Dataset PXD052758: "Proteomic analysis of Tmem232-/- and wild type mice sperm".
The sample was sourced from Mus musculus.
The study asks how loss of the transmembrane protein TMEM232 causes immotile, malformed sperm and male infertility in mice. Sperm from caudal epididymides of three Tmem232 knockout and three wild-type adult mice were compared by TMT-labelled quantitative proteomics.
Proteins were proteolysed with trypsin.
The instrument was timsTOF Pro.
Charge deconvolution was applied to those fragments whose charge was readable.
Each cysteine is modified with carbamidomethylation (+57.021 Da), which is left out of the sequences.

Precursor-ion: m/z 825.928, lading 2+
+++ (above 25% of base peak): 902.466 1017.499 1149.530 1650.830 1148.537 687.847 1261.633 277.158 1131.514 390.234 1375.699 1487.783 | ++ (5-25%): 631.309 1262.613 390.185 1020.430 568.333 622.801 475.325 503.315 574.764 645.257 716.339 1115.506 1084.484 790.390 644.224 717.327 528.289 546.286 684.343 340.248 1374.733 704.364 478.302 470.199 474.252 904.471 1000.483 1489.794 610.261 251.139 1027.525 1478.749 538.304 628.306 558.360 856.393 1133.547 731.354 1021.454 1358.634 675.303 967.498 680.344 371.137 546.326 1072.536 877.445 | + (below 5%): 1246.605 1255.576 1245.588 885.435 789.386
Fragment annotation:
| m/z | ion |
|---|---|
| 789.39 | y6 |
| 902.47 | y7 +L |
| 1017.50 | y8 +D |
| 1148.54 | y9 +M |
| 574.76 | y9++ |
| 1261.63 | y10 +L |
| 631.31 | y10++ |
| 687.85 | y11++ +L |
| 1487.78 | y12 +L |
| 277.16 | b2 +YL |
| 390.23 | b3 +L |
| 503.32 | b4 +L |
| 1375.70 | b11 |
| 528.29 | y4-H2O |
| 885.44 | y7-NH3 |
| 1000.48 | y8-NH3 |
| 1131.51 | y9-NH3 |
| 622.80 | y10-NH3++ |
| 475.33 | a4 |
Leading candidate: YLLLMDLQDRNEK
Reliability: 99%
Mods: none
Molecular formula: C72H119N19O23S
Explained intensity: 52%
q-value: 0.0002
Protein match: NADP-dependent malic enzyme (Me1, P06801)
Position in protein: 72-84
Stretches of unproven order: Q8-N11, E12-K13